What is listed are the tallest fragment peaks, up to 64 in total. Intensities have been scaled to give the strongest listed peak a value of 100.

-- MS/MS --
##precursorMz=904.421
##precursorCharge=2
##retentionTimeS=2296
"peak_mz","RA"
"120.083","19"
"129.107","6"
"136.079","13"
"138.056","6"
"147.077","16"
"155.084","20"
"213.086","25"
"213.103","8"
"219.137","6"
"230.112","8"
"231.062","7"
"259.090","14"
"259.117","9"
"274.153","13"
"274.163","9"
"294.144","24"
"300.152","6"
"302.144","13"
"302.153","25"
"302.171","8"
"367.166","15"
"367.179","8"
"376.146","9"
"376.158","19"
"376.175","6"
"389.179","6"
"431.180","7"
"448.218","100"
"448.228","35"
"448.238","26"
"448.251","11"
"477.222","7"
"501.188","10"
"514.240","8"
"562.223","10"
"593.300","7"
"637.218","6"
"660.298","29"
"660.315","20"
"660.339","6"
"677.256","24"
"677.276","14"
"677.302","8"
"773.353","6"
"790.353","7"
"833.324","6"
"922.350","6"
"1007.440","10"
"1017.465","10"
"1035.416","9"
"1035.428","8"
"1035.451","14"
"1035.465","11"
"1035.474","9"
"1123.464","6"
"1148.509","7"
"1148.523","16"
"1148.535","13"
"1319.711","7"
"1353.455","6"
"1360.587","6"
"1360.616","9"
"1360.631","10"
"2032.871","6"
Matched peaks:
147.077: y1
294.144: y2
448.218: y4
660.298: y6
790.353: b6
1035.451: b9
1148.523: b10
1360.616: b12
431.180: y4-17
1007.440: a9
302.153: int(PGF)
367.166: int(PDPG)
376.146: int(PDY)
562.223: int(PDYW)
677.256: int(PDYWD)
120.083: imm F
Rank 1: IPDYWDSSALPDPGFQ
Chance of being right: 0.90
Other candidates: none
Modifications: none
Calculated monoisotopic mass: 1806.8101 Da
Matched intensity: 40%
Neutral mass: 1806.827 Da
Residues the ladder does not order: I1-D6, S7-A9, P11-D12, P13-G14

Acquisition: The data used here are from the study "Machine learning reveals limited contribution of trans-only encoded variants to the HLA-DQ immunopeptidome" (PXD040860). Taxon: Homo sapiens. Recorded for this sample: run type: fraction series; strain: IHW09090; material: HLA-homozygous B lymphoblastoid cells; medium: RPMI with 15% fetal bovine serum and sodium pyruvate; extract: HLA-DQ-bound peptides (SPVL3 antibody affinity eluate); fraction: RP-HPLC fraction 25. Data were acquired on peptides that had not been treated with a protease. Instrument = TripleTOF 5600.